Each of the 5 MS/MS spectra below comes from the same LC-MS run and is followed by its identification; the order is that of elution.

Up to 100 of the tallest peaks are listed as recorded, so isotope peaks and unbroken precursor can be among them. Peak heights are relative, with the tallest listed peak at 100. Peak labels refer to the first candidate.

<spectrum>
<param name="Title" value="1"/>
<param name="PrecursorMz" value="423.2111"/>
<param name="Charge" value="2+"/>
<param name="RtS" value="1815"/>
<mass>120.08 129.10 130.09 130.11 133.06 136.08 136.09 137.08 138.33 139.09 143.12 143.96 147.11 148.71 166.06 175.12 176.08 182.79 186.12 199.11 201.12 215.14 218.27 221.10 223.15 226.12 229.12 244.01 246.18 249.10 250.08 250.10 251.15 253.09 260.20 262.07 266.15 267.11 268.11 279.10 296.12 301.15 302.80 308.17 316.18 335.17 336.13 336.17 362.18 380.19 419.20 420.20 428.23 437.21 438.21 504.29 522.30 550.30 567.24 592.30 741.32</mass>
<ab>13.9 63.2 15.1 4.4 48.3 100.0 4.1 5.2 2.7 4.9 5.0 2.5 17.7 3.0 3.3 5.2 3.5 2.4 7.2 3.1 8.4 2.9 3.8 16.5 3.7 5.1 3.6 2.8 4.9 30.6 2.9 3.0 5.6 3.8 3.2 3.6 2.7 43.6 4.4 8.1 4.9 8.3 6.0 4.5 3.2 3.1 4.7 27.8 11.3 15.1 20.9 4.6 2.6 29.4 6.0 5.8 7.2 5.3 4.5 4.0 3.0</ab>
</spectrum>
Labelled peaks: y1 (133.06); imm Y (136.08); imm Y iso1 (137.08); int HL-CO (223.15); b2-H2O (249.10); b2-H2O iso1 (250.10); int HL (251.15); b2 (267.11); b2 iso1 (268.11); y2-NH3 (279.10); y2 (296.12); int HLG (308.17); b3-H2O (362.18); b3 (380.19); b4-H2O (419.20); b4-H2O iso1 (420.20); b4 (437.21); b4 iso1 (438.21); a5 (522.30); b5 (550.30)
Candidate peptides:
1) EHLGIYN, 0.95
Elemental formula: C38H56N10O12
Error: -0.3 ppm
Matched intensity: 55%
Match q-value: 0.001
From protein: Glutaredoxin (grxA, B4ET14)
Species: Proteus mirabilis

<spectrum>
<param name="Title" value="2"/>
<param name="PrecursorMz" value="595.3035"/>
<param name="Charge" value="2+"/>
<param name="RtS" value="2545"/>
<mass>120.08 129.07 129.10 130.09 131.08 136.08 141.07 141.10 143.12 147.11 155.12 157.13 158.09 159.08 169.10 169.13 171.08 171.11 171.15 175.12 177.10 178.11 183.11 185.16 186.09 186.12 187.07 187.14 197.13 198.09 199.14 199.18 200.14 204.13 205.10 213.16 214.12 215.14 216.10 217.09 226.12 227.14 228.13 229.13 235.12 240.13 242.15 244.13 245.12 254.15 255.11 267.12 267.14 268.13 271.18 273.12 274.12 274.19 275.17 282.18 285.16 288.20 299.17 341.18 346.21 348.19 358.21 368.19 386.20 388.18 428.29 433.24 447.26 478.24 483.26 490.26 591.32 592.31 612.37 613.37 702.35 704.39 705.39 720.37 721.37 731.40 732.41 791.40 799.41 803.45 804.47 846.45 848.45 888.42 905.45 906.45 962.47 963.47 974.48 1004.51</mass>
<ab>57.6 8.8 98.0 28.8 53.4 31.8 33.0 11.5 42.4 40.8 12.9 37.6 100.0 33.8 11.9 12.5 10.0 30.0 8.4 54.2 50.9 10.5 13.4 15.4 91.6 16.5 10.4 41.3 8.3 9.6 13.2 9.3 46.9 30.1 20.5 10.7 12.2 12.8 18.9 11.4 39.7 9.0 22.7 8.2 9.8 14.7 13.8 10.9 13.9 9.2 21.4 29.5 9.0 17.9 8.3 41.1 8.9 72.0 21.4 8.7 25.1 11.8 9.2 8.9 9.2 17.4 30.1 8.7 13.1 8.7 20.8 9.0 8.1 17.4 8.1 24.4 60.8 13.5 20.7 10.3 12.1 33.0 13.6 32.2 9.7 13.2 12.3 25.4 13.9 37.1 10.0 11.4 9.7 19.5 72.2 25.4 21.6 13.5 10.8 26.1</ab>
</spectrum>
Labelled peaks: a2 (158.09); y1 (175.12); b2 (186.09); y2-NH3 (229.13); b3-H2O (267.14); b3-NH3 (268.13); b3 (285.16); y4 (478.24); y6 (720.37); y6 iso1 (721.37); y7 (791.40); y8-NH3 (888.42); y8 (905.45); y8 iso1 (906.45); y9 (1004.51)
Candidate peptides:
1) NAVNAELTMAR, 0.99
Elemental formula: C48H84N16O17S
Error: +0.3 ppm
Matched intensity: 23%
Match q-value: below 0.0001
From protein: Protease 3 (ptrA, B4F2F8)
Species: Proteus mirabilis
Likely also present: SAGGIVLTGSAAGK, charge 2, m/z 594.83; its peaks: y1 (147.11); b2 (159.08); y2 (204.13); b3 (216.10); b4 (273.12); y3 (275.17); y4 (346.21); b5 (386.20); y5 (433.24); y6 (490.26); y8 (704.39)

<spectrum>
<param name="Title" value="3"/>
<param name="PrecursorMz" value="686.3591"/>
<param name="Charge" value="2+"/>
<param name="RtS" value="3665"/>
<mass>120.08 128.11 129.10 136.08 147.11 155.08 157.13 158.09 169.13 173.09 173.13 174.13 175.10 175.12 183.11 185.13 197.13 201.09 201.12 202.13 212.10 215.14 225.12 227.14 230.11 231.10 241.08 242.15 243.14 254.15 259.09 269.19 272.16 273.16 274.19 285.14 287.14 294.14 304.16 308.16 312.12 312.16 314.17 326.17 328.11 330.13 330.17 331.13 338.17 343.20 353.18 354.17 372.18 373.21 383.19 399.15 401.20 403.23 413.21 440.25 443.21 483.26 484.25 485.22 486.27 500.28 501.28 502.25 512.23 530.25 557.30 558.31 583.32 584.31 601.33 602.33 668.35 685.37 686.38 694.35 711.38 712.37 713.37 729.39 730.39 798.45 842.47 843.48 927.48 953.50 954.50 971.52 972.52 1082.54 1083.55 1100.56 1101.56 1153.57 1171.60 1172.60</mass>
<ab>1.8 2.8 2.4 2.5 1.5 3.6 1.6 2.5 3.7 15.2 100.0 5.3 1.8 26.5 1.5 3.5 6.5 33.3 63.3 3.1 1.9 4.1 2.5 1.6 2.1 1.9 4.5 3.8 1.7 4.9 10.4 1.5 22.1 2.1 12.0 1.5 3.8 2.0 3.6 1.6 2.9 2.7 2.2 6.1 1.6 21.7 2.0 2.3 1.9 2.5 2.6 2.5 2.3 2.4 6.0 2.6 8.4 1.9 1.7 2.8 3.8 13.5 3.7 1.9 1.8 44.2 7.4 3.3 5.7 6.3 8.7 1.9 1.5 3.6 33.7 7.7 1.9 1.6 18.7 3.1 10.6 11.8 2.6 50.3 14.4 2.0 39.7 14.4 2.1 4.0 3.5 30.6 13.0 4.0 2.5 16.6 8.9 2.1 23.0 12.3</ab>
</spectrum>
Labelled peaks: int LA-CO (157.13); y1-NH3 (158.09); int PV-CO (169.13); int AE-CO (173.09); a2 (173.13); a2 iso1 (174.13); y1 (175.12); b2-H2O (183.11); int LA (185.13); int PV (197.13); int AE (201.09); b2 (201.12); b2 iso1 (202.13); int QT-H2O (212.10); int EI-CO (215.14); int EI-H2O (225.12); int QT (230.11); int EE-CO (231.10); int EE-H2O (241.08); int IQ (242.15); int EI (243.14); b3-H2O (254.15); int EE (259.09); b3 (272.16); b3 iso1 (273.16); y2-NH3 (287.14); y2 (304.16); int PVE-H2O (308.16); int AEE-H2O (312.12); int LAE (314.17); int PVE (326.17); int AEE (330.13); int AEE iso1 (331.13); int IQT (343.20); int EEI-H2O (354.17); int EEI (372.18); a4 (373.21); b4-H2O (383.19); b4 (401.20); y3 (403.23); int IQTP (440.25); int LAEE (443.21); y4-NH3 (483.26); y4 (500.28); y4 iso1 (501.28); a5 (502.25); b5-H2O (512.23); b5 (530.25); y5-H2O (583.32); y5-NH3 (584.31); y5 (601.33); y5 iso1 (602.33); y6-H2O (711.38); y6-NH3 (712.37); y6-NH3 iso1 (713.37); y6 (729.39); y6 iso1 (730.39); y7 (842.47); y7 iso1 (843.48); y8-H2O (953.50); y8 (971.52); y8 iso1 (972.52); y9-H2O (1082.54); y9-H2O iso1 (1083.55); y9 (1100.56); y9 iso1 (1101.56); y10 (1171.60); y10 iso1 (1172.60)
Candidate peptides:
1) SLAEEIQTPVER, 0.99
Elemental formula: C58H98N16O22
Error: -0.4 ppm
Matched intensity: 88%
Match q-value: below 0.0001
From protein: Translation initiation factor IF-2 (infB, B4F2B9)
Species: Proteus mirabilis

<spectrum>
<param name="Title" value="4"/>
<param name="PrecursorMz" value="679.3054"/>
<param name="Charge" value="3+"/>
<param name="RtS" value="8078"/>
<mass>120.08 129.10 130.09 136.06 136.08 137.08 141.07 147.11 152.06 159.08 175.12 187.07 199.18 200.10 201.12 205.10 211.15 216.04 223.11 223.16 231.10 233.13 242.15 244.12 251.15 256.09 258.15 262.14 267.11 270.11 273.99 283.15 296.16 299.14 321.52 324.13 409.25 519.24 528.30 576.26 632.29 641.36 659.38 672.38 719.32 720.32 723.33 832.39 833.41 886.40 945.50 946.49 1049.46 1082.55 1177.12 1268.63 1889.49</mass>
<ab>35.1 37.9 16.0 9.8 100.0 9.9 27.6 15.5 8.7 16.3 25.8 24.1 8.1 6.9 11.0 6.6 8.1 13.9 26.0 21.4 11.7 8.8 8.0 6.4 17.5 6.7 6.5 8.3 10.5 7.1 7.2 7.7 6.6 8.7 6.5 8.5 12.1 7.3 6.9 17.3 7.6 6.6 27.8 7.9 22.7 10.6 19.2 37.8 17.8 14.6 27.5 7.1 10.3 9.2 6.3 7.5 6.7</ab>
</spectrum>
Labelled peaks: imm Y (136.08); imm Y iso1 (137.08); a2 (159.08); y1 (175.12); b2 (187.07); b3-H2O (256.09); int GEH (324.13); y4 (632.29); y5 (719.32); y5 iso1 (720.32); y6 (832.39); y7 (945.50); y8 (1082.55); y10 (1268.63)
Candidate peptides:
1) ADSYTETGEHILSYMYR, 0.99
Elemental formula: C89H130N22O31S
Error: -2.4 ppm
Matched intensity: 37%
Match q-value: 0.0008
From protein: Phage-related protein (PMI3497, B4F2R3)
Species: Proteus mirabilis
Likely also present: HLPPTLMAQYYFGGAEDK, charge 3, m/z 680.00; its peaks: y1 (147.11); b2 (251.15); y2 (262.14); y5 (519.24); y6 (576.26); b6 (659.38); y7 (723.33); y8 (886.40); y9 (1049.46)

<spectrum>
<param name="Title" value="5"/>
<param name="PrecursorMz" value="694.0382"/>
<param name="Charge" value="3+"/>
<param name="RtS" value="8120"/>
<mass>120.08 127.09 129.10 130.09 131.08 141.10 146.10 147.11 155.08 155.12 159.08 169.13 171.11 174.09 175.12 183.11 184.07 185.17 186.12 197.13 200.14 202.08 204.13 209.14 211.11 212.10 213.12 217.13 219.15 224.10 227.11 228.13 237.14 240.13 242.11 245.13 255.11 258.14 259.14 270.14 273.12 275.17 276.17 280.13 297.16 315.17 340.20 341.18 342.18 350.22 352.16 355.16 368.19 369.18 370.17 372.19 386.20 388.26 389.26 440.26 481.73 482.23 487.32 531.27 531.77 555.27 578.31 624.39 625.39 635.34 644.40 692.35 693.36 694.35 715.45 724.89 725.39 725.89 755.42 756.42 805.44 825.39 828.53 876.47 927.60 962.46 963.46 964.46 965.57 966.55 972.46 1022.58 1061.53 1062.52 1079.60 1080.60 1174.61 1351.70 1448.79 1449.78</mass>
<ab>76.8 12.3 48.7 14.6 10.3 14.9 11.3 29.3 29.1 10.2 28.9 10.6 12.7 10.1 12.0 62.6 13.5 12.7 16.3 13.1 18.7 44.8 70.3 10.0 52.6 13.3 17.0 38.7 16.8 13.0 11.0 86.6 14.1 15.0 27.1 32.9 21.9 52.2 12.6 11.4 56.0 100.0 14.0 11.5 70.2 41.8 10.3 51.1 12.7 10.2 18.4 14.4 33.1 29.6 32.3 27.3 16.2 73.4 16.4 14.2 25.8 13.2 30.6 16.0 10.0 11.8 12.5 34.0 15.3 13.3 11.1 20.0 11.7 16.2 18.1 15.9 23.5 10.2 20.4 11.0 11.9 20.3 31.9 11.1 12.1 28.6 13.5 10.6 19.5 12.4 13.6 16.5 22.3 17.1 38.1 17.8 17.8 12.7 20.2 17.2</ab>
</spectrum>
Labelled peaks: imm F (120.08); int PG-CO (127.09); y1-H2O (129.10); y1-NH3 (130.09); int SA-CO (131.08); y1 (147.11); int PG (155.08); int SA (159.08); int AV (171.11); int NS-CO (174.09); int NS-H2O (184.07); y2-H2O (186.12); a2 (200.14); int NS (202.08); y2 (204.13); int HV-CO (209.14); b2-NH3 (211.11); int GGP (212.10); int FP-CO (217.13); int PGS-H2O (224.10); b2 (228.13); int HV (237.14); int PGS (242.11); int FP (245.13); int NSA-H2O (255.11); y3-NH3 (258.14); int NSA (273.12); y3 (275.17); y3 iso1 (276.17); b3-H2O (297.16); b3 (315.17); int PLM (342.18); int HVI (350.22); b4-H2O (368.19); b4-NH3 (369.18); int PGSQ (370.17); int NSAV (372.19); b4 (386.20); y4 (388.26); y4 iso1 (389.26); y5 (487.32); int PLMHV (578.31); y6 (624.39); y6 iso1 (625.39); y15 2+ (724.89); y15 2+ iso1 (725.39); y15 2+ iso2 (725.89); y7 (755.42); y7 iso1 (756.42); y9 (965.57); y10 (1022.58); y11 (1079.60); y11 iso1 (1080.60)
Candidate peptides:
1) LNSAVFPGSQGGPLMHVIAGK, 0.99
Elemental formula: C93H150N26O26S
Error: -0.4 ppm
Matched intensity: 67%
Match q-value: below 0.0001
From protein: Serine hydroxymethyltransferase (glyA, B4EZV5)
Species: Proteus mirabilis

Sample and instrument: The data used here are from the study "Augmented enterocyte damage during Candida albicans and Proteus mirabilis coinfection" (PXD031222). The study covers Candida albicans and Proteus mirabilis HI4320. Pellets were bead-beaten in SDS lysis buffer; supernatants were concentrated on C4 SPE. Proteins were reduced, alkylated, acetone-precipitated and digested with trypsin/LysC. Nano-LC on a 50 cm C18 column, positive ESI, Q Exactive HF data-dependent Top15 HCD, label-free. Experimental condition: strain: HI4320; medium: KBM cell culture medium; treatment: none (unconditioned medium); time: 5 h. The proteins had been digested by trypsin. Instrument of acquisition: Q Exactive HF.